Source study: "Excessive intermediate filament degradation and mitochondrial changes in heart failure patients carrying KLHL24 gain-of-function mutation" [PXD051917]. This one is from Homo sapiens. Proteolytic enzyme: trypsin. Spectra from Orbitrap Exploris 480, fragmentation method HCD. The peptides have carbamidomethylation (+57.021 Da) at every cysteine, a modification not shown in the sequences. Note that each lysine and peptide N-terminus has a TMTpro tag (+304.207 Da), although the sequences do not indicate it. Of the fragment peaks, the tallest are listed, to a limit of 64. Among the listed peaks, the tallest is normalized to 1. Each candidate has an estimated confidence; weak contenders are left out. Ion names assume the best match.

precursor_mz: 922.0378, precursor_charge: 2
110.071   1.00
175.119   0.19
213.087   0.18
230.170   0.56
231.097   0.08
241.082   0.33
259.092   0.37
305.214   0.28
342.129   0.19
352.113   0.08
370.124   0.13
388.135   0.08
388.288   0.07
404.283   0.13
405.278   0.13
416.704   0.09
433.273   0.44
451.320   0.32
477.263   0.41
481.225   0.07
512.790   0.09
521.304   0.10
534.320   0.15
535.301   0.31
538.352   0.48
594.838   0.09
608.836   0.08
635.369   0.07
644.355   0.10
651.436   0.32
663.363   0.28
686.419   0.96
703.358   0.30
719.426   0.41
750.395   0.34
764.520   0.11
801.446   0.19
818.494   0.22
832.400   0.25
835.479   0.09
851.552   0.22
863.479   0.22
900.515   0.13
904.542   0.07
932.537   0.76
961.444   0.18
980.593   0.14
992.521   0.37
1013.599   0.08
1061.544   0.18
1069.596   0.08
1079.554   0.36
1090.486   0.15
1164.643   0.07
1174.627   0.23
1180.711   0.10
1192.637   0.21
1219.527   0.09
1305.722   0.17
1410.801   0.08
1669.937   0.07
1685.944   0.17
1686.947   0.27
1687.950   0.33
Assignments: y1 +K 451.320 | y2 +S 538.352 | y3 +L 651.436 | y4 +L 764.520 | y5 +S 851.552 | y6 +E 980.593 | y8 +SL 1180.711 | y10 +TE 1410.801 | b1 +Q 433.273 | b2 +T 534.320 | b3 +E 663.363 | b4 +S 750.395 | b5 +L 863.479 | b6 +E 992.521 | b7 +S 1079.554 | b8 +L 1192.637 | b9 +L 1305.722 | b7-H2O 1061.544 | b8-H2O 1174.627 | a1 405.278 | a3 635.369 | a5 835.479 | a8 1164.643 | cleaved tag 305.214
Likeliest peptide: QTESLESLLSK, probability 99%
Modifications: only the fixed ones | Formula: C68[13C]14H141N15[15N]4O27 | Calculated monoisotopic mass: 1842.0595 Da | Explained intensity: 36% | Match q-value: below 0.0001 | Protein match: Cytoskeleton-associated protein 4 (CKAP4, Q07065) | Position in protein: 430-440 | Taxon: Homo sapiens